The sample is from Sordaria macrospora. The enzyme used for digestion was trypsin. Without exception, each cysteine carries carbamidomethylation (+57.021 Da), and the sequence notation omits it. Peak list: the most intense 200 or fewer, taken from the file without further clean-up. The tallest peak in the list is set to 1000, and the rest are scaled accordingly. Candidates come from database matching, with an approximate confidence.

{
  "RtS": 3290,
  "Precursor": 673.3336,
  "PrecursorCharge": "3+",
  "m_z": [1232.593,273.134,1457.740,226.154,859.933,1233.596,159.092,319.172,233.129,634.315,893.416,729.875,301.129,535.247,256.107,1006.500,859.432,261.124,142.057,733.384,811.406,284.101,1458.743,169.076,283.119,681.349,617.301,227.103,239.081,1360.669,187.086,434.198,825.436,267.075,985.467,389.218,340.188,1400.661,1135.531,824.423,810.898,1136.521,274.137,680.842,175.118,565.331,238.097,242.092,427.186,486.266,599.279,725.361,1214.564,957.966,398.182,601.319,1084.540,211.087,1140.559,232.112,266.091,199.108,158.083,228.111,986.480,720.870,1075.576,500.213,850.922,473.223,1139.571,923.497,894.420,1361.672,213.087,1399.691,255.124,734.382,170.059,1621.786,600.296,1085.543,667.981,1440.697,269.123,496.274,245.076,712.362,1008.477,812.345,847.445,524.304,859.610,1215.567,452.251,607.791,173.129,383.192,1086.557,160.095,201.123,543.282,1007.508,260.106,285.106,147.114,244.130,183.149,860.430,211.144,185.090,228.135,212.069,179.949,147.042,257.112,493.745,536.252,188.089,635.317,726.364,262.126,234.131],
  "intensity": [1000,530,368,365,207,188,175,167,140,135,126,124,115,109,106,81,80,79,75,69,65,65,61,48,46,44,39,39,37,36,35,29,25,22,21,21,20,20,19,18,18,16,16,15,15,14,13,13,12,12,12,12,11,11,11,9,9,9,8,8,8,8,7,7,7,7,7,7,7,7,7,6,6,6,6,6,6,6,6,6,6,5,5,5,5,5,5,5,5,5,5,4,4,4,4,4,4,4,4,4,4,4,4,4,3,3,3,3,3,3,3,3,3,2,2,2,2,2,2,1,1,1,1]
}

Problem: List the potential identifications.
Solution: NWPYPKPEICVVTDGSR
Assignment confidence: firm

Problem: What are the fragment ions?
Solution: 159.09 W immonium, 160.10 W immonium isotope, 173.13 int VT-CO, 175.12 y1, 199.11 int PE-CO, 201.12 int VT, 226.15 int PK, 227.10 int PE, 232.11 int CV-CO, 233.13 int PY-CO, 234.13 int PY-CO isotope, 260.11 int CV, 261.12 int PY, 262.13 int PY isotope, 273.13 a2, 274.14 a2 isotope, 283.12 b2-H2O, 284.10 b2-NH3, 285.11 b2-NH3 isotope, 301.13 b2, 319.17 y3, 340.19 int PEI, 389.22 int YPK, 398.18 b3, 434.20 y4, 452.25 int PKPE, 500.21 int PEIC, 535.25 y5, 536.25 y5 isotope, 565.33 int PKPEI, 607.79 y11-H2O(2+), 634.32 y6, 635.32 y16(3+), 680.84 y12(2+), 712.36 int PYPKPE, 725.36 int PKPEIC, 726.36 int PKPEIC isotope, 733.38 y7, 734.38 y7 isotope, 810.90 y14(2+), 850.92 y15-NH3(2+), 859.43 y15(2+), 893.42 y8, 894.42 y8 isotope, 1006.50 y9, 1007.51 y9 isotope, 1135.53 y10, 1232.59 y11, 1233.60 y11 isotope, 1457.74 y13, 1458.74 y13 isotope